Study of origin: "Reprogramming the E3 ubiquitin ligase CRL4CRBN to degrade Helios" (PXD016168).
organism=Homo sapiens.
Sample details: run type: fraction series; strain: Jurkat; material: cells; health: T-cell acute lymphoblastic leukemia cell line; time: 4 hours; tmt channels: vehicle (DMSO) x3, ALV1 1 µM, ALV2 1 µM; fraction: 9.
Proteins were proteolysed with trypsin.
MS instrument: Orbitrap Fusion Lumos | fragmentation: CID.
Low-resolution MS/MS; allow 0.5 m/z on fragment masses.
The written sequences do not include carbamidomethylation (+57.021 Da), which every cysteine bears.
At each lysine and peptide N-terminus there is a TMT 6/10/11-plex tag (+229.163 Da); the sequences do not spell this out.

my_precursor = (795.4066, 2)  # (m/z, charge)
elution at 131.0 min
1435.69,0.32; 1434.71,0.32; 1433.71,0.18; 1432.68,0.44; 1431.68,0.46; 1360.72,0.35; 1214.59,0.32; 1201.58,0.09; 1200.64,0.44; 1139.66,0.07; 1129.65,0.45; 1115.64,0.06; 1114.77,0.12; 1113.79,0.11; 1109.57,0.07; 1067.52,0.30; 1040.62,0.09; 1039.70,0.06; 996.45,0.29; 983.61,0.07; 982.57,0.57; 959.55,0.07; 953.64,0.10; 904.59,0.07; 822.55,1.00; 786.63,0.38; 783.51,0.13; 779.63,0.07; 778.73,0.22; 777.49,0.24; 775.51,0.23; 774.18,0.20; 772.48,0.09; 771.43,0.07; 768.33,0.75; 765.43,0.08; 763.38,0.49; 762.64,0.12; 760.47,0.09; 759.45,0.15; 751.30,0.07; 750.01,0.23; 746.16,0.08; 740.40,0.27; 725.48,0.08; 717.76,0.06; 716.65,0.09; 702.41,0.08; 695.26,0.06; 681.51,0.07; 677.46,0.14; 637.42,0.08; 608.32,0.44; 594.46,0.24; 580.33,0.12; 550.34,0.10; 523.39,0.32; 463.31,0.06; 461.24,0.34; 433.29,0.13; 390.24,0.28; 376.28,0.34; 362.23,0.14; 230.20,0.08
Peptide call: CAFCPMAFK [near certain]
PTMs: only the fixed ones | Molecular formula: C66[13C]8H114N14[15N]2O16S3 | Theoretical neutral mass: 1588.7970 Da | Mass error: +1.0 ppm | Backbone bonds with an ion: 8 of 8 | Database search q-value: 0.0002 | Protein's organism: Homo sapiens | Measured neutral mass: 1588.799 Da
Annotation:
- y5, 822.55
- b4, 768.33
- y6, 982.57
- y7, 1129.65
- y8, 1200.64
- b3, 608.32
- p-H2O++, 786.63
- b2, 461.24
- y1, 376.28
- y2, 523.39
- b8, 1214.59
- b7, 1067.52
- b6, 996.45
- b1, 390.24
- a4, 740.40
- y3, 594.46
- a1, 362.23
- a2, 433.29
- a3, 580.33
- y8 M+1, 1201.58
- y4, 725.48
- y6 M+1, 983.61